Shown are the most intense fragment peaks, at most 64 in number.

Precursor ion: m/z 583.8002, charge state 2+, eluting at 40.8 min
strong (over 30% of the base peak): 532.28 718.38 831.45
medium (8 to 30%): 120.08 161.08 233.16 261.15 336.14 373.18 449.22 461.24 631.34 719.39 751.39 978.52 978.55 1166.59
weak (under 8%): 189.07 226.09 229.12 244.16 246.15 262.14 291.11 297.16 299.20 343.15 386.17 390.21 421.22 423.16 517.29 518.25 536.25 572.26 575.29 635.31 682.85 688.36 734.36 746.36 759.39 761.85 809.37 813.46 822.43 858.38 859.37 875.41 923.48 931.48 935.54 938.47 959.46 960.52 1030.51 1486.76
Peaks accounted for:
ion	m/z
y2	262.14
y4	461.24
y5	532.28
y6	631.34
y7	718.38
y8	831.45
y9	978.52
b2	189.07
b3	336.14
b4	449.22
b5	536.25
y8-18	813.46
y9-18	960.52
b7-18	688.36
b8-18	759.39
p-17^2	575.29
p	1166.59
Imm-F	120.08
Candidate peptides:
#1 GMFLSVAAQDK, 99%
PTMs: none; Formula: C51H83N13O16S; Explained intensity: 63%; Backbone bonds with an ion: 7 of 10; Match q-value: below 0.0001; Protein: Sushi domain-containing protein 2 (Susd2, Q9DBX3); Location: 545-555; Protein's organism: Mus musculus; Observed mass: 1165.586 Da; Residues the ladder does not order: G1-M2, A8-Q9, D10-K11

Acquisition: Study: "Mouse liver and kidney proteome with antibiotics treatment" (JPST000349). The sample was taken from Mus musculus. The peptides result from digestion with trypsin. What were the spectra measured on? TripleTOF 5600.